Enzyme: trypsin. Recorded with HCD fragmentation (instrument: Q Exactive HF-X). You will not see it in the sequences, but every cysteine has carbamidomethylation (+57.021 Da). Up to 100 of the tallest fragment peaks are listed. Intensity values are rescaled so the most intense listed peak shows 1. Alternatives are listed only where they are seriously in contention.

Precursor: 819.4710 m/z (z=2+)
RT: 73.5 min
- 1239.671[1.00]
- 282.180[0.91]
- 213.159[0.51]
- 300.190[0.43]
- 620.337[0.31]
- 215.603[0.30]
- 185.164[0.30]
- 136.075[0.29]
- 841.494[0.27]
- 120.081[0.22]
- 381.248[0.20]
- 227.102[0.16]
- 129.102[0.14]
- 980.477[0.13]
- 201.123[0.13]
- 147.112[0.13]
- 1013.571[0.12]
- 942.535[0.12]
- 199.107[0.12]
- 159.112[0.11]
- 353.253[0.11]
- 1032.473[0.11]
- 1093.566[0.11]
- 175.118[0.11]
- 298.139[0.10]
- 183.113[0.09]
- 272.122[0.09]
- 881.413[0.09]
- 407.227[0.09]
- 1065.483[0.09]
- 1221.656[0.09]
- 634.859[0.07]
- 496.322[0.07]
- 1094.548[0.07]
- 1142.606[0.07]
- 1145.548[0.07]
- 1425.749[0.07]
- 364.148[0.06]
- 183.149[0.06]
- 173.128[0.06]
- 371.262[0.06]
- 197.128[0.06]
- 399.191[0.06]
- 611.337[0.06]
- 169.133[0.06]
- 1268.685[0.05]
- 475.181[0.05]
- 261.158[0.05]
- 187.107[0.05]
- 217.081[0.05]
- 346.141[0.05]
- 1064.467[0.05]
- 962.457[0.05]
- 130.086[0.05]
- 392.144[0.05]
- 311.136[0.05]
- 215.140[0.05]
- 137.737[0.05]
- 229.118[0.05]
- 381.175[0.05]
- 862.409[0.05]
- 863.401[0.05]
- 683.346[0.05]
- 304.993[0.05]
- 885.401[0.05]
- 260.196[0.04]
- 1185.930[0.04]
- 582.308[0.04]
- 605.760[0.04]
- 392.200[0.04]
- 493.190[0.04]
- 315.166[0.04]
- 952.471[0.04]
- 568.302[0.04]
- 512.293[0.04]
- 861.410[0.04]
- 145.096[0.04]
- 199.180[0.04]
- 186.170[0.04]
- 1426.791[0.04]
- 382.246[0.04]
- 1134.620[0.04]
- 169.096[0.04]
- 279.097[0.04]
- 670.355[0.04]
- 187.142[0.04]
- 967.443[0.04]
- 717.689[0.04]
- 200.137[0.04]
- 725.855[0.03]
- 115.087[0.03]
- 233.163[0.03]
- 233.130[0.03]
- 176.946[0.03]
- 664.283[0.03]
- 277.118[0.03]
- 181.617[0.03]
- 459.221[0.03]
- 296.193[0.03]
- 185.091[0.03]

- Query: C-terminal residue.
  It is lysine (K).

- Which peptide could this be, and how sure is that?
  #1 VLSVPEATPFTHVLK, secure

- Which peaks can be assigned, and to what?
  m/z 120.081: F immonium
m/z 129.102: y1-H2O
m/z 130.086: y1-NH3
m/z 147.112: y1
m/z 159.112: int SV-CO
m/z 169.096: int SV-H2O
m/z 169.133: int VP-CO
m/z 173.128: int LS-CO
m/z 183.113: int LS-H2O
m/z 185.164: a2
m/z 186.170: a2 13C
m/z 187.107: int SV
m/z 197.128: int VP
m/z 199.107: int TP
m/z 201.123: int LS
m/z 213.159: b2
m/z 227.102: int PE
m/z 260.196: y2
m/z 282.180: b3-H2O
m/z 298.139: int PEA
m/z 300.190: b3
m/z 381.248: b4-H2O
m/z 611.337: y11-H2O 2+
m/z 620.337: y11 2+
m/z 841.494: y7
m/z 942.535: y8
m/z 1013.571: y9
m/z 1142.606: b11
m/z 1221.656: y11-H2O
m/z 1239.671: y11

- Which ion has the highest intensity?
  The peak at m/z 1239.671 belongs to y11, i.e. the last 11 residues (PEATPFTHVLK), charge 1+.

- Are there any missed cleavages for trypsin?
  Count: 0.